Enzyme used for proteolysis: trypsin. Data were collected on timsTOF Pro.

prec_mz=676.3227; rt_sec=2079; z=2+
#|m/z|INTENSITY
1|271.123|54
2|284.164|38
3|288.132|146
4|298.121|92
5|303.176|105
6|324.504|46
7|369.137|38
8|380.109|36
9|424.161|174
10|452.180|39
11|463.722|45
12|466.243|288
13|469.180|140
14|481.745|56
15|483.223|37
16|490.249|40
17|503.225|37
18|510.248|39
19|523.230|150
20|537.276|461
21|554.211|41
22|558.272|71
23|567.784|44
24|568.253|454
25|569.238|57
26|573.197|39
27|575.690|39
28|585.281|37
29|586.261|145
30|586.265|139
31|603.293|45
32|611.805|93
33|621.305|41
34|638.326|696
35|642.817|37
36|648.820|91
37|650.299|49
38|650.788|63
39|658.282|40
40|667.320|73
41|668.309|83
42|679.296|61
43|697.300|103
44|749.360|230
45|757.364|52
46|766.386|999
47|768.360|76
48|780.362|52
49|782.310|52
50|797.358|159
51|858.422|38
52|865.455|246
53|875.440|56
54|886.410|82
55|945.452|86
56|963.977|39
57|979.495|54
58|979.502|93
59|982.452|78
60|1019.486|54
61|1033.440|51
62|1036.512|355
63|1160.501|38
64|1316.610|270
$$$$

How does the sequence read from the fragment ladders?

The neutral mass of the precursor (m/z 676.3227, 2+) is 1350.631 Da.

y series, reading in from the C-terminus, initial value water plus a proton (19.018):
y2 303.176: +284.158 = a gap that may be Q + R (this step gives no order)
y3 466.243: +163.067 = Y
y4 537.276: +71.033 = A
y5 638.326: +101.050 = T
y6 766.386: +128.060 = Q
y7 865.455: +99.069 = V
y8 979.495: +114.040 = N
y9 1036.512: +57.017 = G
From the last y ion to the intact peptide (MH+): 315.13 = a gap that may be E + W (this step gives no order)

From a start of one proton (1.007), the b ions read from the N-terminal end:
b ion 586.261: +585.254 = residues left unassigned
b ion 886.410: +300.149 = residues left unassigned
End of the b ladder to MH+ - H2O: 447.22 = residues left unassigned

The steps fix (315.13 Da)GNVQTAY(284.158 Da), where a mass stands for residues that they leave open.

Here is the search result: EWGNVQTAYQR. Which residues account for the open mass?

The gap of 315.13 is EW, calculated 315.122.
The gap of 284.158 is QR, calculated 284.160.
The peptide's calculated mass is 1350.632 Da.

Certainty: very strong, 99%
Matched peaks: a2 (288.132), b2-H2O (298.121), y2 (303.176), y3 (466.243), b4-H2O (469.180), y8-NH3++ (481.745), y8++ (490.249), y9-NH3++ (510.248), y4 (537.276), b5-H2O (568.253), b5-NH3 (569.238), b5 (586.261), y10-NH3++ (603.293), y10++ (611.805), y5-NH3 (621.305), y5 (638.326), prec-H2O++ (667.320), b6-NH3 (697.300), y6-NH3 (749.360), y6 (766.386), b7-H2O (797.358), y7 (865.455), b8 (886.410), y8 (979.495), y9-NH3 (1019.486), y9 (1036.512), b10-NH3 (1160.501)